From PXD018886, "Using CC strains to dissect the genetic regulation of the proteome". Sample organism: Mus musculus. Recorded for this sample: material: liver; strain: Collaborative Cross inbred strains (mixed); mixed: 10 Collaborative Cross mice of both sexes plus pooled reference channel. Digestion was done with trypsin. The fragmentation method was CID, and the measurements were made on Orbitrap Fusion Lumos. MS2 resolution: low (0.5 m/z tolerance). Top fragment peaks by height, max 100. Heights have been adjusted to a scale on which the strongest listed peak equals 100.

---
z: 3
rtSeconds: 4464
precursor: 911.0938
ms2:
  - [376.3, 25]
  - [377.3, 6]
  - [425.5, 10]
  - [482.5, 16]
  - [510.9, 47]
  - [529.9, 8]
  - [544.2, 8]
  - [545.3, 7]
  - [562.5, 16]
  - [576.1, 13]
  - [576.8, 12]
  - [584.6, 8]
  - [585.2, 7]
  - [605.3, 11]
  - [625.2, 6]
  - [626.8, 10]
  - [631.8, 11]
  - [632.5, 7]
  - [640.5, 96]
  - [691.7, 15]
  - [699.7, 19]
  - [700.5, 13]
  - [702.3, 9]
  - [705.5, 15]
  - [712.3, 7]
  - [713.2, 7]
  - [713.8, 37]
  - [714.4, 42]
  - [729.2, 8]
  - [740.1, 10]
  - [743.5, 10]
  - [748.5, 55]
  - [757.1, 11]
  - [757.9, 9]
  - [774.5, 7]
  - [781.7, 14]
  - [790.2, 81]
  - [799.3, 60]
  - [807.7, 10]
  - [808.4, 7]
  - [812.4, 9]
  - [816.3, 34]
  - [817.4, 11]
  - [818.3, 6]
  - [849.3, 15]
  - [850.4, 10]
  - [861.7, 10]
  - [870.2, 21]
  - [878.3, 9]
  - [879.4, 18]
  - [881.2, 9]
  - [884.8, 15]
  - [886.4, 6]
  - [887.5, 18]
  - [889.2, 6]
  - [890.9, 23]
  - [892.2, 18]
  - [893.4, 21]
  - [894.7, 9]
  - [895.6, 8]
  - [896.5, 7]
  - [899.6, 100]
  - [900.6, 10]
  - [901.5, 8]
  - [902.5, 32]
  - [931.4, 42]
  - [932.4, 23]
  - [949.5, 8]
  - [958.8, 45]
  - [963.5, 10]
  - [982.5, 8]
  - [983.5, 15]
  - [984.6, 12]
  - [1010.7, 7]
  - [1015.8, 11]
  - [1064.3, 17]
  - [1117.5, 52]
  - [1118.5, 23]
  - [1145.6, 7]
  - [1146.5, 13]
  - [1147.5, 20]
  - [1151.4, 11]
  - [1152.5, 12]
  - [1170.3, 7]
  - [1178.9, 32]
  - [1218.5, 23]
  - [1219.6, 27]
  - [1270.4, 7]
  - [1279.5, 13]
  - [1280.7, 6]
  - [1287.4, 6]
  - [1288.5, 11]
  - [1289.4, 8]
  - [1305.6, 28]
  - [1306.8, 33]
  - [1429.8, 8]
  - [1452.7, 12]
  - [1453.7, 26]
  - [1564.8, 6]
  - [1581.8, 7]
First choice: (tmt)-FFTSHNGMQFSTWDND(-h2o)NDK(tmt)
Confidence in the match: 70%
Lower-ranked matches: (tmt)-FFTSHNGMQFSTWD(-h2o)NDNDK(tmt) (10%); another sequence or form (20%)
Too few site-determining ions to place the modification firmly.
Annotated peaks for the leading candidate: {"376.3": "y1", "425.5": "b5++", "482.5": "b6++", "510.9": "b7++", "605.3": "y3", "625.2": "b3", "640.5": "b9++", "702.3": "y4", "712.3": "b4", "713.8": "b10++", "748.5": "b11-H2O++", "808.4": "b12++", "816.3": "y5", "817.4": "y5 isotope", "849.3": "b5", "850.4": "b5 isotope", "884.8": "y13++", "931.4": "y6", "932.4": "y6 isotope", "949.5": "b14-H2O++", "958.8": "b14++", "963.5": "b6", "1117.5": "y7", "1118.5": "y7 isotope", "1151.4": "b8", "1178.9": "b18++", "1218.5": "y8", "1279.5": "b9", "1280.7": "b9 isotope", "1288.5": "y9-NH3", "1289.4": "y9-NH3 isotope", "1305.6": "y9", "1452.7": "y10"}